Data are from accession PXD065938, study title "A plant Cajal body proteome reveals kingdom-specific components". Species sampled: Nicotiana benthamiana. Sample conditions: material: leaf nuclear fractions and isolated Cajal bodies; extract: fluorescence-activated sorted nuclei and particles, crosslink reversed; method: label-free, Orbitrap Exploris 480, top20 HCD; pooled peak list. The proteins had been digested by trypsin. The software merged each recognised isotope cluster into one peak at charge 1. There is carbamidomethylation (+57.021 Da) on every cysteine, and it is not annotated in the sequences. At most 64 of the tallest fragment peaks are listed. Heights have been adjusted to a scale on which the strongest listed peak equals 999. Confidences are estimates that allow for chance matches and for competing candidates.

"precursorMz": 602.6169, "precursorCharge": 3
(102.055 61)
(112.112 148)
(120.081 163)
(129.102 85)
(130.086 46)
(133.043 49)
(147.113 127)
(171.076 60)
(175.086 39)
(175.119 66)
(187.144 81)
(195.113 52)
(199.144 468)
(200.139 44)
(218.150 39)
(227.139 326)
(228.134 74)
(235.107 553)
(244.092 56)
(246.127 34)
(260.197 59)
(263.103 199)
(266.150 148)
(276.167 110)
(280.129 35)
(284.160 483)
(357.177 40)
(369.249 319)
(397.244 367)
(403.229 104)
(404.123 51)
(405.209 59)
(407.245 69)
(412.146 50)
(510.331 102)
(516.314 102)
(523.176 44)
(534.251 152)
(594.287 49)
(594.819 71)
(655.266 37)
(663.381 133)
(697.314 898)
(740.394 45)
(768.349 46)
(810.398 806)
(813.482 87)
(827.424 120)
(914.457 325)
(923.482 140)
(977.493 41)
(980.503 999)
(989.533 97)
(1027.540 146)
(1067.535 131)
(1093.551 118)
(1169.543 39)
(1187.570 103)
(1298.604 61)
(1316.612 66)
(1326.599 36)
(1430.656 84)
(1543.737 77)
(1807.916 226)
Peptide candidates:
1. DFLNECLSSDDHLIK (50%)
2. DFLNECLSSDDHIIK (50%)
Explained peaks, assuming the first: Imm-E 102.055 | Imm-F 120.081 | y_1-H2O 129.102 | y_1-NH3 130.086 | Imm-C(cam) 133.043 | y_1 147.113 | y_3++ 187.144 | a_2 235.107 | y_2 260.197 | b_2 263.103 | LNE internal 357.177 | NEC internal 404.123 | y_7-H2O++ 405.209 | y_10++ 594.287 | y_6 740.394 | y_7-NH3 810.398 | y_7 827.424 | y_8 914.457 | y_9 1027.540 | y_10 1187.570 | y_11-H2O 1298.604 | y_11 1316.612 | y_12 1430.656 | y_13 1543.737